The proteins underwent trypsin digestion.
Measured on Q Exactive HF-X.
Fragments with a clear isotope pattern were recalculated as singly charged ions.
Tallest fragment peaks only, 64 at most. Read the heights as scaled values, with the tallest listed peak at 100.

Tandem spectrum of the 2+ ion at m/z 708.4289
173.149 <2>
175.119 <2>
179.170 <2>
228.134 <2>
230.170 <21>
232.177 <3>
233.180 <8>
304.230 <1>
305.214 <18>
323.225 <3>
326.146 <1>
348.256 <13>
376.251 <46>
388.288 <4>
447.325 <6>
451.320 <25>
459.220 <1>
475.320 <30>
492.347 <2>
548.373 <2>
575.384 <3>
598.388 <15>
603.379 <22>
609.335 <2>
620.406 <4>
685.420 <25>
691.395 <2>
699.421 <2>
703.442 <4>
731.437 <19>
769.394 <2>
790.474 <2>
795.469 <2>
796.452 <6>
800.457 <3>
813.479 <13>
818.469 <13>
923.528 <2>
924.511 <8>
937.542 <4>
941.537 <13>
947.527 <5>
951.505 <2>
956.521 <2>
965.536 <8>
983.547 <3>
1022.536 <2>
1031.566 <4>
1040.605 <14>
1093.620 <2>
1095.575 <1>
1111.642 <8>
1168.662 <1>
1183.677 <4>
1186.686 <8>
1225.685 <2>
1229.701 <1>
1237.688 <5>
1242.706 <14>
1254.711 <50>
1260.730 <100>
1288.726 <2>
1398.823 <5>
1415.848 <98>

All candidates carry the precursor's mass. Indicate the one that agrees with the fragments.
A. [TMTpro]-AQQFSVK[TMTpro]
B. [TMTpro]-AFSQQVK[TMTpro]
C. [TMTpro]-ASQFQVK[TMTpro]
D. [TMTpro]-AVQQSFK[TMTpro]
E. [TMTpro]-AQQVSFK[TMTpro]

The answer is [TMTpro]-AVQQSFK[TMTpro], option D.

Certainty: very strong, 99%
Ions assigned: 228.134: int VQ; 305.214: whole tag; 348.256: a1; 376.251: b1; 447.325: a2; 451.320: y1; 475.320: b2; 575.384: a3; 598.388: y2; 603.379: b3; 685.420: y3; 699.421: precursor-18^2+; 703.442: a4; 731.437: b4; 790.474: a5; 795.469: y4-18; 796.452: y4-17; 800.457: b5-18; 813.479: y4; 818.469: b5; 923.528: y5-18; 924.511: y5-17; 937.542: a6; 941.537: y5; 947.527: b6-18; 965.536: b6; 1040.605: y6; 1415.848: precursor